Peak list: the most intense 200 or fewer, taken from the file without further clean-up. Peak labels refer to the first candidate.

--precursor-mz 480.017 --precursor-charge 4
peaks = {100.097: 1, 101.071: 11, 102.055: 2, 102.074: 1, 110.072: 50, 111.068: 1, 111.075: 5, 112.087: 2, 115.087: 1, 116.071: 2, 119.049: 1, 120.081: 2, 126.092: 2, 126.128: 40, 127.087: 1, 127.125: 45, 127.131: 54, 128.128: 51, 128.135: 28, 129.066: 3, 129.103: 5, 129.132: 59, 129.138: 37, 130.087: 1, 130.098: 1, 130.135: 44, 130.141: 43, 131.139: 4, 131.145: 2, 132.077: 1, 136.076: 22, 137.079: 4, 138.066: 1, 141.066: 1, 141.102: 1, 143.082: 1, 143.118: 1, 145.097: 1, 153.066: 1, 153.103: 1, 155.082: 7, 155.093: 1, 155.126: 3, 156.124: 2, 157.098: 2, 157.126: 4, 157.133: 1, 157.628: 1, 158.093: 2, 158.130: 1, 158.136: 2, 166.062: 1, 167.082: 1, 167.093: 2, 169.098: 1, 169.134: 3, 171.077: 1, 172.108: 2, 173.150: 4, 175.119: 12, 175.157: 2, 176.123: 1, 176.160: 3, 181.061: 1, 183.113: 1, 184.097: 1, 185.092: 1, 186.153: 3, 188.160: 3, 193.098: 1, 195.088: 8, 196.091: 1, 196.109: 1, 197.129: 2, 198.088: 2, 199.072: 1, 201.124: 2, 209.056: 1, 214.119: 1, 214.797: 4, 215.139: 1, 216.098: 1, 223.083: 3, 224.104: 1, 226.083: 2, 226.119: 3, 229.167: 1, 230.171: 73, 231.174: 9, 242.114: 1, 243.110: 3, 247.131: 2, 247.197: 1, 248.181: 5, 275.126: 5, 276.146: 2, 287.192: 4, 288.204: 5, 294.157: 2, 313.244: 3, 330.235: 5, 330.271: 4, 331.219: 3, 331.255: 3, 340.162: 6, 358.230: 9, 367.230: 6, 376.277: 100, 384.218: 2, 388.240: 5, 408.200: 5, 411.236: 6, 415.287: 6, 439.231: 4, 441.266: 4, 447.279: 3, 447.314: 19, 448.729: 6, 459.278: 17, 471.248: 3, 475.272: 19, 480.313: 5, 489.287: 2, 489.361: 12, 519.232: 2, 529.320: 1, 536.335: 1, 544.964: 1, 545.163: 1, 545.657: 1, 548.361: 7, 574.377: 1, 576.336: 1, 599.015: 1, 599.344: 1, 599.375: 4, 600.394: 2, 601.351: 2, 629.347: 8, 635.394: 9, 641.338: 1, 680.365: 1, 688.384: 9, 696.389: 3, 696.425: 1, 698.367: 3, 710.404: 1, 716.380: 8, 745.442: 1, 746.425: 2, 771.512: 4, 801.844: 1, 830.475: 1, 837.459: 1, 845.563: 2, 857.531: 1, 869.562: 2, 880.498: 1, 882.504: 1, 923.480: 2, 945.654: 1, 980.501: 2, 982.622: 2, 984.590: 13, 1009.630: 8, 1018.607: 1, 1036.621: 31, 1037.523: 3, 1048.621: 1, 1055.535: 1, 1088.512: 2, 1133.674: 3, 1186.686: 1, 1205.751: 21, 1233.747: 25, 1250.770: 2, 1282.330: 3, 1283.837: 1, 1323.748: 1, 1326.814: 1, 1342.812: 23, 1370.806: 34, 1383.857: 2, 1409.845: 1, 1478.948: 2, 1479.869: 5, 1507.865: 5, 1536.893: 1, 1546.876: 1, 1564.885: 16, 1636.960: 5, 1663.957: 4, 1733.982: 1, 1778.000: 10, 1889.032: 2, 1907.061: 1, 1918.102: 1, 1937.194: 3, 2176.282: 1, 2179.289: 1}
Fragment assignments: y1 (376.277), intact tag (230.171), tag reporter (129.132), tag reporter (127.131), tag reporter (128.128), tag reporter (127.125), tag reporter (130.135), tag reporter (130.141), tag reporter (126.128), tag reporter (129.138), tag reporter (128.135), b3 (475.272), y2 (447.314), immonium Q (101.071), y4 (635.394), intact tag 13C (231.174), a6 (688.384), b5 (629.347), b6 (716.380), y3 (548.361), PGAGG internal (340.162), b2 (388.240), tag reporter (131.139), PGAGGV internal (439.231), a3 (447.279), b6-H2O (698.367), PGA internal (226.119), GAGG internal (243.110), b1 (331.219), b11-H2O (1037.523), tag reporter (131.145), a5 (601.351), b10-H2O (980.501), y5-NH3 (746.425), b9-H2O (923.480), GSP-H2O internal (224.104), y5-H2O (745.442), GGV internal (214.119), GSP internal (242.114), b11 (1055.535), immonium Q 13C (102.074)
Top candidate: [+229.1629]-TGSPGSPGAGGVQSTAK[+229.1629]
Match confidence: near certain
Elemental formula: C75[13C]8H139N21[15N]2O28 | Bond coverage: 10 of 16 | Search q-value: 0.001 | From protein: Cytoplasmic dynein 1 light intermediate chain 2 (DYNC1LI2, O43237) | Residues: 441-457 | Taxon: Homo sapiens | Stretches of unproven order: P4-G5, P7-G11, V12-Q13

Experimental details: Sampled organism(s): Homo sapiens. Sample conditions: strain: iPSC line with NKX2-1 GFP and SFTPC tdTomato reporters; material: iPSC-derived alveolar epithelial type 2 cells; genotype: doxycycline-inducible KRAS G12D in AAVS1; extract: whole proteome; tmt mix: doxycycline vs vehicle. Digestion of the proteins employed trypsin. Measured on Q Exactive HF-X. Peaks come from MaxQuant's processed lists, in which most multiply charged fragments are given as 1+.